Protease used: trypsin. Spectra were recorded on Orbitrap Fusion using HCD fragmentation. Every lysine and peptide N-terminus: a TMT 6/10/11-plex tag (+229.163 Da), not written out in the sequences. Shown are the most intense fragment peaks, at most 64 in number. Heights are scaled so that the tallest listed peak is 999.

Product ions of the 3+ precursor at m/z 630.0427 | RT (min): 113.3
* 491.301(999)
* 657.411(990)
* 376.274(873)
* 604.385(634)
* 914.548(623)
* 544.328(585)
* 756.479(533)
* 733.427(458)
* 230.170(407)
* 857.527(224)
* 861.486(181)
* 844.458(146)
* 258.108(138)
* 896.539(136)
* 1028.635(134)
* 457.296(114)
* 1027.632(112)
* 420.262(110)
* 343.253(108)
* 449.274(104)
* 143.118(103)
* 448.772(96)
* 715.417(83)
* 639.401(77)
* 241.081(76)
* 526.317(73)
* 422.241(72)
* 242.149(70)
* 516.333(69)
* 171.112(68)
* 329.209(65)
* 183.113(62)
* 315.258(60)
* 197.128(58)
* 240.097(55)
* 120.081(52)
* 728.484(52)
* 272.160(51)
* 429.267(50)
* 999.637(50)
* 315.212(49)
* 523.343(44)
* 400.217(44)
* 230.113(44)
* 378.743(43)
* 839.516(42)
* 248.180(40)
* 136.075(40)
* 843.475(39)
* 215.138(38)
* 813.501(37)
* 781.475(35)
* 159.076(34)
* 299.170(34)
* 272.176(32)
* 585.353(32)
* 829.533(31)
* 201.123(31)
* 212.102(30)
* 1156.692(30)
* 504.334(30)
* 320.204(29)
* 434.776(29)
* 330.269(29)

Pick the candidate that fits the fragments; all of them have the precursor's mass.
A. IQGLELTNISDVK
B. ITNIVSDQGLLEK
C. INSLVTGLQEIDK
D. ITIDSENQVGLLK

INSLVTGLQEIDK, candidate C. Matched fragment ions of the b and y series: 2 for A, 3 for B, 13 for C and 2 for D.

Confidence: confident
Identified fragments:
ion	m/z
y2	491.301
b4	657.411
y1	376.274
y3	604.385
b7	914.548
b3	544.328
b5	756.479
y4	733.427
tag ion	230.170
b6	857.527
y5	861.486
y5-NH3	844.458
internal-QE	258.108
b7-H2O	896.539
b8 M+1	1028.635
b2	457.296
b8	1027.632
b1	343.253
internal-GL-CO	143.118
y4-H2O	715.417
b4-H2O	639.401
b3-H2O	526.317
y5-H2O²⁺	422.241
internal-LQ	242.149
a3	516.333
internal-GL	171.112
internal-SL-H2O	183.113
a1	315.258
internal-QE-H2O	240.097
a5	728.484
internal-TGL	272.160
a8	999.637
internal-TGLQ	400.217
internal-QE-CO	230.113
b6-H2O	839.516
y5-H2O	843.475
internal-TG	159.076
internal-GLQ	299.170
a6	829.533
internal-SL	201.123